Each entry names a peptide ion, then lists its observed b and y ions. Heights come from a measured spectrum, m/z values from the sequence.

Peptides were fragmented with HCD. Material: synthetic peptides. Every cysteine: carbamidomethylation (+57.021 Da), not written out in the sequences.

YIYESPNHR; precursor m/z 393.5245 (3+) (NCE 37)
156.593, 2 = y2++ | 175.119, 65 = y1+ | 262.140, 31 = y4++ | 277.155, 11 = b2+ | 305.656, 14 = y5++
312.178, 30 = y2+ | 426.221, 31 = y3+ | 523.274, 72 = y4+ | 610.306, 100 = y5+ | 739.348, 47 = y6+
902.411, 11 = y7+

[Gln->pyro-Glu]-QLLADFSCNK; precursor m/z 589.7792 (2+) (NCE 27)
147.113, 10 = y1+ | 225.123, 3 = b2+ | 261.156, 10 = y2+ | 338.207, 98 = b3+ | 409.245, 24 = b4+
421.186, 16 = y3+ | 477.721, 13 = y8++ | 508.218, 53 = y4+ | 524.271, 25 = b5+ | 655.287, 61 = y5+
671.340, 4 = b6+ | 770.314, 100 = y6+ | 841.351, 73 = y7+ | 954.435, 4 = y8+

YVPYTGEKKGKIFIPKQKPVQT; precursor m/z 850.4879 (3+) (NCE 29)
120.066, 4 = y1+ | 248.124, 10 = y2+ | 263.139, 21 = b2+ | 444.245, 17 = y4+ | 463.277, 17 = y8++
519.819, 6 = y9++ | 572.340, 6 = y5+ | 593.353, 4 = y10++ | 700.399, 6 = y6+ | 742.453, 6 = y13++
806.501, 17 = y14++ | 812.958, 6 = b14++ | 828.494, 4 = y7+ | 870.548, 4 = y15++ | 925.547, 71 = y8+
963.580, 10 = y17++ | 989.562, 8 = b17++ | 1014.104, 23 = y18++ | 1038.631, 6 = y9+ | 1095.636, 10 = y19++
1144.162, 100 = y20++ | 1185.699, 8 = y10+ | 1298.783, 4 = y11+ | 1483.900, 2 = y13+

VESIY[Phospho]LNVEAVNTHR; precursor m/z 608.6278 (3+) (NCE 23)
175.119, 3 = y1+ | 229.118, 34 = b2+ | 316.150, 4 = b3+ | 349.191, 2 = y6++ | 527.268, 10 = y4+
626.337, 3 = y5+ | 697.374, 11 = y6+ | 698.324, 17 = y11++ | 754.867, 13 = y12++ | 798.383, 100 = y13++
826.417, 12 = y7+ | 862.904, 16 = y14++ | 899.391, 4 = b7+

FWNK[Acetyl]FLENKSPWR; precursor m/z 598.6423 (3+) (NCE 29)
175.119, 6 = y1+ | 334.155, 18 = b2+ | 458.251, 17 = y3+ | 545.283, 17 = y4+ | 588.812, 11 = y9++
673.864, 17 = y10++ | 730.886, 100 = y11++ | 787.421, 5 = y6+ | 823.926, 33 = y12++ | 916.464, 10 = y7+
1029.548, 11 = y8+ | 1176.616, 5 = y9+